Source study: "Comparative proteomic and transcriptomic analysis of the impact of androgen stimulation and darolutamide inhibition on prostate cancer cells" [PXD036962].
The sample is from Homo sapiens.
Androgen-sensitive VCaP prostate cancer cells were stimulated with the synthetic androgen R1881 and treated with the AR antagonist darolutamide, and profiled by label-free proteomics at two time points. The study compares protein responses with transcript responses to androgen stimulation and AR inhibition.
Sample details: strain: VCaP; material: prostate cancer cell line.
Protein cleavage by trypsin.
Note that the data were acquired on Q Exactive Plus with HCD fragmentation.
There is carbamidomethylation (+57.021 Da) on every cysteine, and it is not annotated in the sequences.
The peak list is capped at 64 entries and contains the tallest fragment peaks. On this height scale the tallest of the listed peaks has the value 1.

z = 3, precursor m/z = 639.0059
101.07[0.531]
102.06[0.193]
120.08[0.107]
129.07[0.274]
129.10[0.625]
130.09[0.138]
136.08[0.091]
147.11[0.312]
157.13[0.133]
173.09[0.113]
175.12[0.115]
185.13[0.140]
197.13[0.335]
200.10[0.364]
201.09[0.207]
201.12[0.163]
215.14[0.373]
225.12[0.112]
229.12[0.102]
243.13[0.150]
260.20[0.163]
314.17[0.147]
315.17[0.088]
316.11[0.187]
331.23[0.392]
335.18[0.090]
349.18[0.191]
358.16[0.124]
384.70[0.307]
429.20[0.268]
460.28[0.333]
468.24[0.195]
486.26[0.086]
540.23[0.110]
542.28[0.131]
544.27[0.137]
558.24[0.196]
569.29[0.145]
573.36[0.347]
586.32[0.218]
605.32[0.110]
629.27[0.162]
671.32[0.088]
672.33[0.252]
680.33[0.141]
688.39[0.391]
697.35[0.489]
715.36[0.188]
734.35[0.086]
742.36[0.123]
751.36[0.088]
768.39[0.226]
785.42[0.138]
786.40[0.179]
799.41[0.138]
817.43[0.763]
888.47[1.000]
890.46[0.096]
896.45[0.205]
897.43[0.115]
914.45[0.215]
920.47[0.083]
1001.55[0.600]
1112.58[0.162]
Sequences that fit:
1. EIKDTQAQLAEDIEALK (prob. 99%)
PTMs: none | Mass error: +0.7 ppm | Bond coverage: 13 of 16 | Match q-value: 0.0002 | From protein: Transmembrane and coiled-coil domain protein 3 (TMCC3, Q9ULS5) | Species: Homo sapiens | Order not shown by the fragments: E1-I2, K3-D4, T5-Q6
Fragment annotation: immonium Q at 101.07, a1 at 102.06, y1-18 at 129.10, y1-17 at 130.09, y1 at 147.11, internal LA-28 at 157.13, internal AE-28 at 173.09, internal LA at 185.13, internal QA at 200.10, internal AE at 201.09, internal DI-28 at 201.12, a2 at 215.14, b2-18 at 225.12, internal DI at 229.12, b2 at 243.13, y2 at 260.20, internal LAE at 314.17, internal AED at 316.11, y3 at 331.23, b6-18^2+ at 349.18, internal EDI at 358.16, b7-18^2+ at 384.70, internal LAED at 429.20, y4 at 460.28, b4-18 at 468.24, b4 at 486.26, b5-18 at 569.29, y5 at 573.36, y6 at 688.39, b6-18 at 697.35, b6 at 715.36, b7-18 at 768.39, b7 at 786.40, y7-18 at 799.41, y7 at 817.43, y8 at 888.47, b8-18 at 896.45, b8-17 at 897.43, b8 at 914.45, y9 at 1001.55, y10-17 at 1112.58